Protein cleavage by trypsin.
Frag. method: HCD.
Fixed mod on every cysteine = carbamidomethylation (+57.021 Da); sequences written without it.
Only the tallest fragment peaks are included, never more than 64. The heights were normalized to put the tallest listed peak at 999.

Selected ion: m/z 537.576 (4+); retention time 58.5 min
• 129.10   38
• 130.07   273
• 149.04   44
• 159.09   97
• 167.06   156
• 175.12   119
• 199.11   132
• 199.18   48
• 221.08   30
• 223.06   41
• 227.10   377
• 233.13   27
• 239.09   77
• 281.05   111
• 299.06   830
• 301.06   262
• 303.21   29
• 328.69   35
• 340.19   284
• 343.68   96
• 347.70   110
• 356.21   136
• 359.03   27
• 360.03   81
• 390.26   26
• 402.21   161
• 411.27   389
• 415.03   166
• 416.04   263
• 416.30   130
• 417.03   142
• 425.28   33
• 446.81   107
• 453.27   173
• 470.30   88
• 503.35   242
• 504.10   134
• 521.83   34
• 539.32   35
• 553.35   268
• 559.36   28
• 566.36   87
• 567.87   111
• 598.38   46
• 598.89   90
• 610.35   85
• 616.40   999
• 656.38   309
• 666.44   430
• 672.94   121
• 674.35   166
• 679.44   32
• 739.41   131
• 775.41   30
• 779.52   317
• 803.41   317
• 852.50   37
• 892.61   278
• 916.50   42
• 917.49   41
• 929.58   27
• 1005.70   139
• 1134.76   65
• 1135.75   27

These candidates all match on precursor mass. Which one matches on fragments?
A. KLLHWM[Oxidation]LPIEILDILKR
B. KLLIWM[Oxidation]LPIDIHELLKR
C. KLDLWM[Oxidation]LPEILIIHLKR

C, that is, KLDLWM[Oxidation]LPEILIIHLKR.

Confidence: firm
Ion assignments: 159.09 immonium W | 175.12 y1 | 199.11 internal PE-CO | 227.10 internal PE | 303.21 y2 | 328.69 b5++ | 340.19 b3-NH3 | 390.26 y6++ | 402.21 b6++ | 411.27 y10+++ | 416.30 y3 | 446.81 y7++ | 453.27 b4-NH3 | 470.30 b4 | 503.35 y8++ | 553.35 y4 | 559.36 y9-NH3++ | 566.36 internal PEILI | 567.87 y9++ | 616.40 y10++ | 656.38 b5 | 666.44 y5 | 672.94 y11++ | 679.44 internal PEILII | 739.41 b6-CH4SO | 775.41 a6 | 779.52 y6 | 803.41 b6 | 852.50 b7-CH4SO | 892.61 y7 | 916.50 b7 | 1005.70 y8